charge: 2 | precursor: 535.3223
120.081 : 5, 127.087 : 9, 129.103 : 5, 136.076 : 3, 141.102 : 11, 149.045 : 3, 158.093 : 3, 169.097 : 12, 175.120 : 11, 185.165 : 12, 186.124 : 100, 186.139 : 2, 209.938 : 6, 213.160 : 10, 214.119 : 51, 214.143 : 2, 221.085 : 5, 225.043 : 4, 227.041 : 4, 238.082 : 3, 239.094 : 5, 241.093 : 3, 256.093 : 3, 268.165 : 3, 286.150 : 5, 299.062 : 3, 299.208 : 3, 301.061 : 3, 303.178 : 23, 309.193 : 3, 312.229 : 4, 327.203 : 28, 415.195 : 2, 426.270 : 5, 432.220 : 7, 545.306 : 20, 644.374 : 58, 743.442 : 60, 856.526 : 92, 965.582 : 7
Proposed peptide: NVLVVIEQR (almost certain, 99%)
Error: +0.8 ppm | Bond coverage: 7 of 8 | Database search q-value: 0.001 | Protein: Electron transfer flavoprotein subunit alpha (etfA3, Q18AQ5) | Termini: one end was not made by the enzyme | Residues whose order the peaks leave open: N1-V2
Annotated peaks:
ion	m/z
y1	175.120
y2	303.178
y3	432.220
y4	545.306
y5	644.374
y6	743.442
y7	856.526
b2	214.119
b3	327.203
b4	426.270
y1-NH3	158.093
y2-NH3	286.150
y3-NH3	415.195
b3-H2O	309.193
a2	186.124
a3	299.208
int(VL-CO)	185.165
int(VL)	213.160
int(VLV)	312.229

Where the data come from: Derived from Clostridioides difficile 630. The study characterises CotL, a spore coat protein of Clostridioides difficile needed for assembly of the spore coat and exosporium. Shotgun proteomics of purified spores was used to identify spore proteins. Only one run, from strain 630 spores, is deposited here. Conditions of this sample: strain: 630; material: spores; extract: total spore proteins, urea 8 M. Proteins were digested with trypsin. The spectra come from Q Exactive HF, and fragmentation was by HCD.